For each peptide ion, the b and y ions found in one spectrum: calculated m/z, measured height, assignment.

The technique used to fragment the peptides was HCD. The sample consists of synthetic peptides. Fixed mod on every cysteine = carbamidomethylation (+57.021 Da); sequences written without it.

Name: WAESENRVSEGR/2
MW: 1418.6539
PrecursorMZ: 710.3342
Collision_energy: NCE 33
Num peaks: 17
175.12 200 y1
232.14 999 y2
258.12 253 b2
361.18 36 y3
387.17 78 b3
409.22 457 y7^2
448.22 159 y4
517.25 741 y9^2
547.28 152 y5
581.78 121 y10^2
617.29 93 y11^2
817.43 27 y7
873.38 106 b7
972.45 36 b8
1059.49 77 b9
1188.53 583 b10
1245.55 118 b11

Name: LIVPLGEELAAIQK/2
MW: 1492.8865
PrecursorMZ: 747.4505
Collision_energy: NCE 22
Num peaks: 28
147.11 9 y1
227.18 396 b2
275.17 19 y2
326.24 233 b3
388.26 14 y3
423.30 9 b4
459.29 22 y4
530.33 13 y5
536.31 1 y10^2
536.38 12 b5
584.83 999 y11^2
593.40 9 b6
634.37 291 y12^2
643.41 7 y6
690.91 1 y13^2
722.44 4 b7
772.46 10 y7
851.49 3 b8
901.50 9 y8
958.52 34 y9
964.57 4 b9
1035.61 7 b10
1071.60 9 y10
1106.65 6 b11
1168.66 281 y11
1219.73 5 b12
1267.73 32 y12
1347.79 2 b13

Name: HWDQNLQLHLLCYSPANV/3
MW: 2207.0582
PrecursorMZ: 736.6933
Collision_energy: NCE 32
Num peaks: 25
118.09 108 y1
232.13 618 y2
284.12 545 b4^2
324.15 397 b2
400.22 406 y4
439.17 204 b3
487.25 115 y5
586.78 784 b9^2
587.29 551 y10^2
643.33 999 b10^2
643.83 658 y11^2
681.27 144 b5
699.87 688 b11^2
779.88 690 b12^2
794.36 218 b6
861.41 323 b13^2
904.93 323 b14^2
922.42 301 b7
988.98 184 b16^2
1035.50 420 b8
1036.51 201 y9
1046.00 139 b17^2
1172.56 93 b9
1285.64 128 b10
1398.73 179 b11

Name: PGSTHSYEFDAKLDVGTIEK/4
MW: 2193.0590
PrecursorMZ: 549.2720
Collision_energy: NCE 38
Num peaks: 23
147.11 999 y1
155.08 462 b2
240.61 205 b5^2
242.11 63 b3
276.16 305 y2
284.13 309 b6^2
343.16 133 b4
389.24 192 y3
430.18 313 b8^2
480.22 225 b5
490.29 59 y4
547.31 469 y5
561.23 308 b10^2
567.25 79 b6
646.38 431 y6
668.36 44 y12^2
717.34 53 b13^2
761.40 360 y7
859.36 188 b8
874.49 370 y8
1002.58 78 y9
1121.45 79 b10
1192.49 66 b11

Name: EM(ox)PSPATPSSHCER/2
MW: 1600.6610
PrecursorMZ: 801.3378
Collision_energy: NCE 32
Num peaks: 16
277.09 325 b2
436.69 53 y7^2
464.19 46 y3
487.21 56 y8^2
571.26 751 y10^2
601.25 48 y4
614.77 54 y11^2
663.30 362 y12^2
688.28 32 y5
736.82 39 y13^2
872.37 999 y7
973.42 252 y8
1044.45 44 y9
1141.51 874 y10
1228.54 104 y11
1325.59 555 y12

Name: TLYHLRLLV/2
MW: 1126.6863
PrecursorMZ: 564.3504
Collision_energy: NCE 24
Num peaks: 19
118.09 24 y1
215.14 284 b2
231.17 59 y2
344.25 13 y3
375.75 243 y6^2
378.20 74 b3
392.73 60 b6^2
449.27 313 b7^2
457.28 999 y7^2
500.36 156 y4
505.81 952 b8^2
513.83 90 y8^2
613.44 265 y5
628.35 83 b5
750.50 408 y6
784.45 59 b6
897.53 80 b7
913.56 513 y7
1010.61 31 b8

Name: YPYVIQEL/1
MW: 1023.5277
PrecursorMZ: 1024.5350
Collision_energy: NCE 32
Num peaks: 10
132.10 56 y1
261.12 999 b2
389.20 49 y3
424.19 854 b3
502.29 15 y4
523.26 668 b4
636.34 147 b5
764.40 62 b6
861.47 15 y7
893.44 30 b7

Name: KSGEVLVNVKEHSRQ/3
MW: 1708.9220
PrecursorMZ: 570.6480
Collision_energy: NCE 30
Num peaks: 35
147.08 105 y1
216.13 54 b2
264.14 37 y4^2
303.18 23 y2
307.68 12 b6^2
328.66 14 y5^2
357.21 14 b7^2
390.21 92 y3
392.71 104 y6^2
402.20 20 b4
414.23 14 b8^2
442.24 56 y7^2
499.26 73 y8^2
501.27 44 b5
527.27 203 y4
548.80 108 y9^2
592.34 51 b11^2
605.34 130 y10^2
614.35 95 b6
654.87 181 y11^2
656.31 372 y5
660.87 21 b12^2
704.38 14 b13^2
713.42 86 b7
719.39 66 y12^2
747.90 415 y13^2
784.41 233 y6
791.42 999 y14^2
827.46 110 b8
883.47 54 y7
926.53 106 b9
997.52 113 y8
1054.63 13 b10
1096.59 54 y9
1209.67 27 y10

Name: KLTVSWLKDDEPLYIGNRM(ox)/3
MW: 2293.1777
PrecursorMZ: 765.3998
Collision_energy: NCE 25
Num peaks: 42
166.05 92 y1
242.19 236 b2
303.66 31 y5^2
322.15 29 y2
343.23 104 b3
385.19 36 y6^2
436.20 80 y3
442.30 218 b4
490.26 916 y8^2
493.22 999 y4
529.33 86 b5
536.31 100 b9^2
554.78 26 y9^2
593.83 241 b10^2
606.30 824 y5
612.29 9 y10^2
658.35 513 b11^2
706.87 231 b12^2
715.41 161 b6
733.85 161 y12^2
763.42 573 b13^2
769.37 981 y6
790.39 111 y13^2
828.50 274 b7
844.95 441 b14^2
882.45 182 y7
883.43 153 y14^2
901.49 220 b15^2
926.95 245 y15^2
930.00 19 b16^2
956.59 38 b8
976.48 101 y16^2
979.50 489 y8
1027.01 405 y17^2
1065.07 16 b18^2
1071.62 18 b9
1083.55 214 y18^2
1108.55 60 y9
1186.65 33 b10
1223.57 37 y10
1315.69 153 b11
1338.60 46 y11

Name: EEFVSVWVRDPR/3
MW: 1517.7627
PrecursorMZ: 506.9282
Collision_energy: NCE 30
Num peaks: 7
175.12 51 y1
259.09 52 b2
272.17 999 y2
406.16 14 b3
464.26 4 y7^2
507.78 68 y8^2
630.85 27 y10^2

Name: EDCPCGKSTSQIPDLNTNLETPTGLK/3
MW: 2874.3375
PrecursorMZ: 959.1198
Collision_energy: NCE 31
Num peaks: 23
147.11 87 y1
245.08 79 b2
317.22 69 y3
405.11 267 b3
515.32 707 y5
616.37 432 y6
625.74 79 b11^2
662.19 80 b5
682.28 60 b12^2
745.41 382 y7
756.90 483 y14^2
813.44 83 y15^2
858.49 221 y8
972.54 342 y9
1035.39 45 b9
1073.58 281 y10
1122.42 62 b10
1187.63 370 y11
1250.48 262 b11
1300.71 146 y12
1363.56 295 b12
1415.74 128 y13
1512.79 999 y14

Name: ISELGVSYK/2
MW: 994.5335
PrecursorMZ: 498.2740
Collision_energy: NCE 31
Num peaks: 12
147.11 130 y1
201.12 290 b2
310.18 79 y2
330.17 109 b3
397.21 245 y3
398.22 38 y7^2
441.73 34 y8^2
496.28 53 y4
553.30 365 y5
666.38 313 y6
795.42 459 y7
882.46 999 y8

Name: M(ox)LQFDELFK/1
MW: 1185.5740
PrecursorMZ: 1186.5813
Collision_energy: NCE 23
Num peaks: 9
389.19 129 b3
407.27 71 y3
536.31 578 y4
651.33 212 y5
780.32 597 b6
798.40 298 y6
893.41 999 b7
926.46 202 y7
1040.48 855 b8

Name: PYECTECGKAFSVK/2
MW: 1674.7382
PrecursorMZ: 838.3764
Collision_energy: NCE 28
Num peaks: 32
147.11 236 y1
246.18 176 y2
261.12 588 b2
333.21 404 y3
390.17 635 b3
480.28 245 y4
550.20 221 b4
551.32 288 y5
598.74 80 b10^2
643.80 256 y11^2
651.24 89 b5
672.27 47 b11^2
679.41 65 y6
708.32 999 y12^2
715.79 97 b12^2
736.44 183 y7
765.32 138 b13^2
780.29 279 b6
789.85 829 y13^2
896.47 466 y8
940.32 128 b7
997.34 44 b8
1025.51 345 y9
1125.43 161 b9
1126.56 500 y10
1196.47 183 b10
1286.59 623 y11
1343.54 258 b11
1415.63 650 y12
1430.57 131 b12
1529.64 124 b13
1578.69 87 y13